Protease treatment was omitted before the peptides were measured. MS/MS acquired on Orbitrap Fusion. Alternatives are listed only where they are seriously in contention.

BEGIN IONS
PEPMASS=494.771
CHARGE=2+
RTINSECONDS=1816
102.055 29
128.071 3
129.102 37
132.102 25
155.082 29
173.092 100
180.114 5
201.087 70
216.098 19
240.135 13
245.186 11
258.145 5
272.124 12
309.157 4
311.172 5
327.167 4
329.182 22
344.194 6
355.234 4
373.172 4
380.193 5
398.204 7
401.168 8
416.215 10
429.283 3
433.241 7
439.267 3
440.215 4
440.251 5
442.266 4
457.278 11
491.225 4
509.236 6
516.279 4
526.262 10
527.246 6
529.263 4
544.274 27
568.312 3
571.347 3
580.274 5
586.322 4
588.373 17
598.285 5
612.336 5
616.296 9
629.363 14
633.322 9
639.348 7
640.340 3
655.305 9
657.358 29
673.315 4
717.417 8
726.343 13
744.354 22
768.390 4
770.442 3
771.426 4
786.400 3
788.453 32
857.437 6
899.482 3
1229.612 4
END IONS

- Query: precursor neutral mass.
  Computed: 987.527 Da. Method: (m/z − 1.00728) × 2.

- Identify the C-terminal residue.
  That is leucine or isoleucine (L/I).

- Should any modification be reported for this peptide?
  No.

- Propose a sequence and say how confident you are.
  * AEAEKSQLI, very strong

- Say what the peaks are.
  [(173.092, "a2"), (201.087, "b2"), (788.453, "y7"), (102.055, "immonium E"), (132.102, "y1"), (329.182, "int(AEK)"), (744.354, "b7"), (216.098, "int(SQ)"), (588.373, "y5"), (726.343, "b7-H2O"), (240.135, "int(EK-H2O)"), (272.124, "b3"), (245.186, "y2"), (457.278, "int(KSQL)"), (416.215, "int(AEKS)"), (616.296, "b6"), (401.168, "b4"), (717.417, "y6"), (857.437, "b8"), (344.194, "int(KSQ)"), (311.172, "int(AEK-H2O)"), (598.285, "b6-H2O"), (258.145, "int(EK)"), (529.263, "b5"), (771.426, "y7-NH3"), (355.234, "y3-H2O"), (442.266, "y4-H2O"), (373.172, "a4"), (571.347, "y5-NH3"), (770.442, "y7-H2O"), (899.482, "y8-H2O")]

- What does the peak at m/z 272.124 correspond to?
  Peak at m/z 272.124, assigned b3: the first 3 residues (AEA), charge 1+.